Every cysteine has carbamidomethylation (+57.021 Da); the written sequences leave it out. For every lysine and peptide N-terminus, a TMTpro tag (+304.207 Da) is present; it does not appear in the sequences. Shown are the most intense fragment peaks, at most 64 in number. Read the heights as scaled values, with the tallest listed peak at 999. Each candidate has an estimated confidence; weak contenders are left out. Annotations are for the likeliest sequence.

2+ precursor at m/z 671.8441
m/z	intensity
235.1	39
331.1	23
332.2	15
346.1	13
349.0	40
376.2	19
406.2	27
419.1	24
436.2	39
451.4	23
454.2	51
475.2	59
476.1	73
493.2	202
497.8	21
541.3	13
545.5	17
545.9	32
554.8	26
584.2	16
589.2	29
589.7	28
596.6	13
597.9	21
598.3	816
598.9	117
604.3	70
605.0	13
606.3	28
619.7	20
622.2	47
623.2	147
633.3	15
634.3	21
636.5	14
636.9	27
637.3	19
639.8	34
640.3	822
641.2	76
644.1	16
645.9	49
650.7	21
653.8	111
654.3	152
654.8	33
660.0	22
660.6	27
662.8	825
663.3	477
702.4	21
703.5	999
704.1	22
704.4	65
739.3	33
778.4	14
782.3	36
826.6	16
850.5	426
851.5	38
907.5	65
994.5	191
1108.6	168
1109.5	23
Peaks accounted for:
235.1	y2+
331.1	y3-H2O+
349.0	y3+
419.1	y4-NH3+
436.2	y4+
475.2	y5-H2O+
476.1	y5-NH3+
493.2	y5+
604.3	b3+
622.2	y6-H2O+
623.2	y6-NH3+
640.3	y6+
641.2	y6+ isotope
662.8	prec-H2O++
703.5	b4+
739.3	y7+
850.5	b5+
851.5	b5+ isotope
907.5	b6+
994.5	b7+
1108.6	b8+
1109.5	b8+ isotope
Interpretation: ADLVFGSNSE
Match confidence: 0.99
Modified residues: only the fixed ones
Monoisotopic mass: 1341.6737 Da
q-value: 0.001
Taxon: Streptomyces formicae

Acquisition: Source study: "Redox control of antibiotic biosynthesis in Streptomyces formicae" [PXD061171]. This sample is of Streptomyces formicae origin. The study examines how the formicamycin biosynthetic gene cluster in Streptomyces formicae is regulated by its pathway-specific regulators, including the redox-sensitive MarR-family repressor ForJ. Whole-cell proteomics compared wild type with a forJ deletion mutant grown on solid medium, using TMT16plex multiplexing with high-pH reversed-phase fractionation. Sample details: material: whole-cell biomass; medium: SFM agar; time: 5 days growth. The proteins had been digested by trypsin. Spectra from Orbitrap Eclipse, fragmentation method CID. Fragments were measured at unit resolution, so match them within 0.5 m/z.